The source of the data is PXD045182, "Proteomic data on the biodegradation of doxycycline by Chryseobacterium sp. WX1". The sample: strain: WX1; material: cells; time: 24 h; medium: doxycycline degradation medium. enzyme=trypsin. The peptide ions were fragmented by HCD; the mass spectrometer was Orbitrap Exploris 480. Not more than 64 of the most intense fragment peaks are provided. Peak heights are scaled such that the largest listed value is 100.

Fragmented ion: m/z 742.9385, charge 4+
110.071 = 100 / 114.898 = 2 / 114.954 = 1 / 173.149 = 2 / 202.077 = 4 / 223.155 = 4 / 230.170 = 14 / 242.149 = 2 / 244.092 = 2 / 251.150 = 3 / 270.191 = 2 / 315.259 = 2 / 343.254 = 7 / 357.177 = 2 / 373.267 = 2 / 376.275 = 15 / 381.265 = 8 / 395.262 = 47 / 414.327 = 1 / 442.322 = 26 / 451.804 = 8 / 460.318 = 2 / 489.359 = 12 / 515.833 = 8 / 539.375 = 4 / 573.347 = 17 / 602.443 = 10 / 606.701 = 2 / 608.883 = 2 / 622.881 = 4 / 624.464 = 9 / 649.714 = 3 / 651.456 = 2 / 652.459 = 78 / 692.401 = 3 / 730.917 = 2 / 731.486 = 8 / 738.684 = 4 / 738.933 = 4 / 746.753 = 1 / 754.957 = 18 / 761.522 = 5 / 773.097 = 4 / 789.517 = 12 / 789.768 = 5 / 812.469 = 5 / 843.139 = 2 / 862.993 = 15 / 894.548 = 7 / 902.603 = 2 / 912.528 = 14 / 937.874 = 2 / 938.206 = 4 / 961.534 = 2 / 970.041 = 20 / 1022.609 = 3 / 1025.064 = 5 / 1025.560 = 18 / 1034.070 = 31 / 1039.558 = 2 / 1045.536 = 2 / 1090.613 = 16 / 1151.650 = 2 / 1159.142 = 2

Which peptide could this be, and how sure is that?
1. [TMT6plex]-LVPLHIQDVTDK[TMT6plex]EQYELLK[TMT6plex] [0.99]

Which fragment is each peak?
m/z 110.07: immonium H
m/z 223.16: internal-LH-CO
m/z 230.17: cleaved tag
m/z 242.15: internal-IQ
m/z 244.09: internal-QD
m/z 251.15: internal-LH
m/z 315.26: a1
m/z 343.25: b1
m/z 357.18: internal-IQD
m/z 376.28: y1
m/z 395.26: b5^2
m/z 414.33: a2
m/z 442.32: b2
m/z 451.80: b6^2
m/z 489.36: y2
m/z 515.83: b7^2
m/z 539.38: b3
m/z 573.35: b8^2
m/z 602.44: y3
m/z 606.70: b12^3
m/z 622.88: b9^2
m/z 624.46: a4
m/z 649.71: b13^3
m/z 652.46: b4
m/z 692.40: b14^3
m/z 730.92: b11^2
m/z 731.49: y4
m/z 738.68: precursor-NH3^4
m/z 738.93: precursor-NH3^4 iso1
m/z 746.75: b15^3
m/z 754.96: y8^2
m/z 761.52: a5
m/z 773.10: y15^3
m/z 789.52: b5
m/z 789.77: b16^3
m/z 812.47: y9^2
m/z 843.14: y17^3
m/z 862.99: y10^2
m/z 894.55: y5
m/z 902.60: b6
m/z 912.53: y11^2
m/z 961.53: y12-NH3^2
m/z 970.04: y12^2
m/z 1022.61: y6
m/z 1025.06: y13-H2O^2
m/z 1025.56: y13-NH3^2
m/z 1034.07: y13^2
m/z 1090.61: y14^2
m/z 1151.65: y7
m/z 1159.14: y15^2

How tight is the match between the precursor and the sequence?
Since the calculated m/z is 742.9386, the error works out to -0.2 ppm.

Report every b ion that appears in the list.
b1, b2, b3, b4, b5, b6, b7, b8, b9, b11, b12, b13, b14, b15 and b16.